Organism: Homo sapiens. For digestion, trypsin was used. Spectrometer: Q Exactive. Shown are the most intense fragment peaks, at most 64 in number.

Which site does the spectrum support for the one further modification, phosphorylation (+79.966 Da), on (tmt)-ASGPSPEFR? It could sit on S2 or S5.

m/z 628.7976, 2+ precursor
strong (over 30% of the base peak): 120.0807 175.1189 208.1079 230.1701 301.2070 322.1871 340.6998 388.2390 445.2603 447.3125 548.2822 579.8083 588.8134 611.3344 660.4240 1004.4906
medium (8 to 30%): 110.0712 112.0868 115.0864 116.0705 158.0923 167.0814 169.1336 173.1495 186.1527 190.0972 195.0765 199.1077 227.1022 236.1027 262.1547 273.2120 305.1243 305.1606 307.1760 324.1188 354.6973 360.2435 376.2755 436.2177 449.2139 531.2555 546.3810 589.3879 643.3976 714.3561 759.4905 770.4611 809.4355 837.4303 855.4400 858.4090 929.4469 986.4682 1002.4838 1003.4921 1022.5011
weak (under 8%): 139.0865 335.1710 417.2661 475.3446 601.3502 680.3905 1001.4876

The site is S5, that is, (tmt)-ASGPS(ph)PEFR. The ion evidence from b2 at 388.2390 and b3 at 445.2603 matches a modified S5 and not a modification on S2.

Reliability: 99%
Labelled peaks: 175.1189: y1, 322.1871: y2, 548.2822: y4, 301.2070: b1, 388.2390: b2, 445.2603: b3, 158.0923: y1-NH3, 305.1606: y2-NH3, 531.2555: y4-NH3, 714.3561: y6-H3PO4, 858.4090: y8-H3PO4, 611.3344: b5-H3PO4, 837.4303: b7-H3PO4, 273.2120: a1, 360.2435: a2, 417.2661: a3, 579.8083: precursor-H3PO4++, 199.1077: int PE-CO, 227.1022: int PE, 112.0868: imm R-NH3, 120.0807: imm F, 230.1701: cleaved tag